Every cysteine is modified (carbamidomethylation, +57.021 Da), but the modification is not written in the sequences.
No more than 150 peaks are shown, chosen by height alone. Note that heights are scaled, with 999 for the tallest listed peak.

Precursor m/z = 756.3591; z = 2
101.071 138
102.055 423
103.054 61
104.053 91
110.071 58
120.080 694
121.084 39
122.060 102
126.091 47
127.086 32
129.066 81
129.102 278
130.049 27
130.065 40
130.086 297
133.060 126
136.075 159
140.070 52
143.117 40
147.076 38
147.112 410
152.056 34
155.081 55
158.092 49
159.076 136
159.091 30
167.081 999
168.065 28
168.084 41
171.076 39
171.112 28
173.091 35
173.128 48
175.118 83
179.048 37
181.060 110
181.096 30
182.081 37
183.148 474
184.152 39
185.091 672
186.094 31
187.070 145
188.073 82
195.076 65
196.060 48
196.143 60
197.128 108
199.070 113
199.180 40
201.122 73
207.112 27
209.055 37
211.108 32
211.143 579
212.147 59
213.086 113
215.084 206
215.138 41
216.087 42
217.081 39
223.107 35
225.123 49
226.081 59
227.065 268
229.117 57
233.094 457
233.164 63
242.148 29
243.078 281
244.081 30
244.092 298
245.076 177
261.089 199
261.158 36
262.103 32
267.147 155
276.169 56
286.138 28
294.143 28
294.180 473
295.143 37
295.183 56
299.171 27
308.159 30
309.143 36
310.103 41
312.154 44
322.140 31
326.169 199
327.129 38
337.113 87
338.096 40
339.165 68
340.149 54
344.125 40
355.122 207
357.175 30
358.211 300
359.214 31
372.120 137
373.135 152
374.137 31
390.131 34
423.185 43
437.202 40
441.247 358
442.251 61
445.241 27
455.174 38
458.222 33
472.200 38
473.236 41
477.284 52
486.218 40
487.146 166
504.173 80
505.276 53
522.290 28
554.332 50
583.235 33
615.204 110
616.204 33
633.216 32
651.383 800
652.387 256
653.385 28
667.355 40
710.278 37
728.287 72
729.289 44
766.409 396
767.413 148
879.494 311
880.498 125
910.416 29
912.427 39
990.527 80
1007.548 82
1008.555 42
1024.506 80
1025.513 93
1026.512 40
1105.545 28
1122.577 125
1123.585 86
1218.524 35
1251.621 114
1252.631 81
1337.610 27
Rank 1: EMEDQLDPLFFK
Estimated probability: 0.99
Molecular formula: C69H102N14O22S
Calculated monoisotopic mass: 1510.7014 Da
Mass error: +1.5 ppm
Backbone bonds with an ion: 10 of 11
Protein: Glutamate dehydrogenase (bma-gdh-1.2, A0A0K0JY49)
Residues: 27-38
Neutral mass: 1510.704 Da
Interpreted peaks:
147.112	y1
294.180	y2
441.247	y3
554.332	y4
651.383	y5
766.409	y6
879.494	y7
1007.548	y8
1122.577	y9
1251.621	y10
261.089	b2
390.131	b3
633.216	b5
1218.524	b10
129.102	y1-H2O
130.086	y1-NH3
276.169	y2-H2O
990.527	y8-NH3
1105.545	y9-NH3
243.078	b2-H2O
372.120	b3-H2O
487.146	b4-H2O
615.204	b5-H2O
728.287	b6-H2O
102.055	a1
233.094	a2
183.148	internal-PL-CO
185.091	internal-DP-CO
201.122	internal-LD-CO
211.143	internal-PL
213.086	internal-DP
217.081	internal-ED-CO
227.065	internal-ED-H2O
229.117	internal-LD
233.164	internal-LF-CO
242.148	internal-QL
244.092	internal-DQ
245.076	internal-ED
261.158	internal-LF
267.147	internal-FF-CO
295.143	internal-FF
326.169	internal-LDP
355.122	internal-EDQ-H2O
357.175	internal-DQL
358.211	internal-PLF
373.135	internal-EDQ
472.200	internal-DQLD
473.236	internal-DPLF
486.218	internal-EDQL
504.173	internal-MEDQ
505.276	internal-PLFF
101.071	Q immonium
104.053	M immonium
120.080	F immonium
121.084	F immonium isotope
184.152	internal-PL-CO isotope
186.094	internal-DP-CO isotope
212.147	internal-PL isotope
244.081	b2-H2O isotope
295.183	y2 isotope
359.214	internal-PLF isotope
374.137	internal-EDQ isotope
442.251	y3 isotope
616.204	b5-H2O isotope
652.387	y5 isotope
653.385	y5 2nd isotope
729.289	b6-H2O isotope
767.413	y6 isotope
880.498	y7 isotope
1008.555	y8 isotope
1123.585	y9 isotope
1252.631	y10 isotope

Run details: Source species: Brugia malayi. Conditions of this sample: material: microfilariae; time: microfilariae; treatment: PNGase F deglycosylation in 18O water; extract: total tryptic peptides (no enrichment). Proteins were cut into peptides with trypsin. Acquired on Q Exactive with HCD.